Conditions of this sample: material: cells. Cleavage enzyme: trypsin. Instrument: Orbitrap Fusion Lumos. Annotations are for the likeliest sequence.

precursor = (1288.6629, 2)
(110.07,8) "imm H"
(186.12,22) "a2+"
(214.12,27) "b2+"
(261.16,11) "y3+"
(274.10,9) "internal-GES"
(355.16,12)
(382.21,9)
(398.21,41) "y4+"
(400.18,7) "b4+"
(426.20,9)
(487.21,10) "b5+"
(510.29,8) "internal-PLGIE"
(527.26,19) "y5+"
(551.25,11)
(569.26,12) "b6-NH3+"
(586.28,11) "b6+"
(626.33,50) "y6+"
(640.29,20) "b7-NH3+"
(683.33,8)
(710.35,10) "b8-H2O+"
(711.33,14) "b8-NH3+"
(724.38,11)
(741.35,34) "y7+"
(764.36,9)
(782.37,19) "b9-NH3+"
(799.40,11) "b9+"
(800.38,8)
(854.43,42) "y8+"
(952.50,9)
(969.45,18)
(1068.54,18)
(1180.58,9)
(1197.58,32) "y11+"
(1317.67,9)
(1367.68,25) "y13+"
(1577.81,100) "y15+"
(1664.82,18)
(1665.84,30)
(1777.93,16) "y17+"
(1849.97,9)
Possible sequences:
  NVGESVAAALSPLGIEVDIDVEHGGK, probability 0.99
PTMs: none
Precursor mass error: -0.7 ppm
Explained intensity: 74%
Cleavages seen: 14 of 25
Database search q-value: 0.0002
Precursor neutral mass: 2575.311 Da
Order taken from the database: N1-V2, G3-E4, L10-S11, P12-L13, G14-I15, E16-D18, G24-K26